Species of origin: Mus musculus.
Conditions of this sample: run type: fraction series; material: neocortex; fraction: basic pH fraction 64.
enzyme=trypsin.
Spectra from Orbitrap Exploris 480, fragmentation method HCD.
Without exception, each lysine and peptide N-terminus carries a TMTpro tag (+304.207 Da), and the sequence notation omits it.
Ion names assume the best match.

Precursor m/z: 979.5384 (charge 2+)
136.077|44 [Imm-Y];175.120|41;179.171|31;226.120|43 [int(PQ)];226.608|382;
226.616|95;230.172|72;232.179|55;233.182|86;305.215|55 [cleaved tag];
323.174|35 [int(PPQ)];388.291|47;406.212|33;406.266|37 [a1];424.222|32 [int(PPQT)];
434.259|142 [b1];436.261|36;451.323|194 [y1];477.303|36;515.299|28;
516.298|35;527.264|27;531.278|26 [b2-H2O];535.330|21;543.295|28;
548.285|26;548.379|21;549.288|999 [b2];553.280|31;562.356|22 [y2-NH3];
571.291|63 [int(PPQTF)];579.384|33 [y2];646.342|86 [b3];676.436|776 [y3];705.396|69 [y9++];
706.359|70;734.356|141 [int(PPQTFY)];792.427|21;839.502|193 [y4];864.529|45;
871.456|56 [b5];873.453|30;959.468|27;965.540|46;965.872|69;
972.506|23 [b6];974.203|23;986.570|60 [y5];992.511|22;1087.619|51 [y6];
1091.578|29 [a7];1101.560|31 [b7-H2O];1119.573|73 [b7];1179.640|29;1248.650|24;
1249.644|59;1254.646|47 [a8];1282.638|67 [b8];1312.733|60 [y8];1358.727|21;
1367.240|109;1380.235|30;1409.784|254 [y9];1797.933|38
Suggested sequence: EDPPQTFYPQK 0.99
Modified residues: only the fixed ones | Elemental formula: C78[13C]14H138N16[15N]4O26 | Matched intensity: 68% | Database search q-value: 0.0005 | Source protein: Tight junction protein 1 (Tjp1, P39447) | Location: 1489-1499 | Taxon: Mus musculus | Precursor neutral mass: 1957.062 Da | Order taken from the database: P4-Q5